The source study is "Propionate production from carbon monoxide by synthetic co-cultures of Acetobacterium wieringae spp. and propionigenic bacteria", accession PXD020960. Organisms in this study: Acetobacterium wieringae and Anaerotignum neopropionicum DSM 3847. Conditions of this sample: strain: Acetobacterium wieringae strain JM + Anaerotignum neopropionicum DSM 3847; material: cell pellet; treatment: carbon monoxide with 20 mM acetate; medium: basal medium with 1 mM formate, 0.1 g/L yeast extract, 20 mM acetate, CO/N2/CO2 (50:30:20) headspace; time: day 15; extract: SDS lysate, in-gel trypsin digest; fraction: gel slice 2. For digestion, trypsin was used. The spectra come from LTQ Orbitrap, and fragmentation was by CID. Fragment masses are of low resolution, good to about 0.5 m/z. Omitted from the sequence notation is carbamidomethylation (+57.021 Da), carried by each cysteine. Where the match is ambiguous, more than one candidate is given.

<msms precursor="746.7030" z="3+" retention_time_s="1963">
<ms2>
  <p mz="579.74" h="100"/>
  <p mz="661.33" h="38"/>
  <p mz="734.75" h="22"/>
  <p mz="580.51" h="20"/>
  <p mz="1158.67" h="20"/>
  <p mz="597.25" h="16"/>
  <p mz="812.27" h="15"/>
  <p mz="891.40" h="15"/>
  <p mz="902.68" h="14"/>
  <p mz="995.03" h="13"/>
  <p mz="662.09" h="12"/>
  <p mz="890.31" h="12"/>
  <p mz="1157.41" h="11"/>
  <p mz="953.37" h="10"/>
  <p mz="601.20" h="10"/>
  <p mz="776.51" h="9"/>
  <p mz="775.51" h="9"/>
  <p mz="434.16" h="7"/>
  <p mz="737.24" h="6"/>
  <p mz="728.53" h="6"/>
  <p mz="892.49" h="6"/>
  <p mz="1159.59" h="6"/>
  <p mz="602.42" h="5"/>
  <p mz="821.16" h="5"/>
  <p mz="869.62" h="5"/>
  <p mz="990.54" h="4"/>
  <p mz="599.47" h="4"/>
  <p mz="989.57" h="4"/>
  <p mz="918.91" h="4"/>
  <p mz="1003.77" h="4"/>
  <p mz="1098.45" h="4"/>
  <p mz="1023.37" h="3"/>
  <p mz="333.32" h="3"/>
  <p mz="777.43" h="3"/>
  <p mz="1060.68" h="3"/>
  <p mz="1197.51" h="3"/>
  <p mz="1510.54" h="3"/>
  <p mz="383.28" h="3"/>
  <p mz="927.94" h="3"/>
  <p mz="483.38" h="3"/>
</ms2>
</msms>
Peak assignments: {"333.32": "y3 +TGR", "434.16": "y4 +T", "597.25": "y5 +Y", "927.94": "y17^2+", "483.38": "b5", "1098.45": "b11", "1197.51": "b12 +V", "599.47": "b12^2+", "902.68": "b17^2+", "953.37": "b18^2+ +T", "869.62": "y16-H2O^2+", "918.91": "y17-H2O^2+", "812.27": "b16-H2O^2+", "995.03": "b19-H2O^2+"}
Peptide candidates: {"VANVVTNDDVAVEDSLYTTGR": "90%"}
Chemical formula: C94H152N26O37
Calculated mass: 2237.0812 Da
Error: +2.7 ppm
Matched intensity: 23%
Bond coverage: 7 of 20
Source protein: phosphoenolpyruvate--glycerone phosphotransferase (dhaK_1, A0A1F2PKU9)
Location: 127-147
Observed mass: 2237.087 Da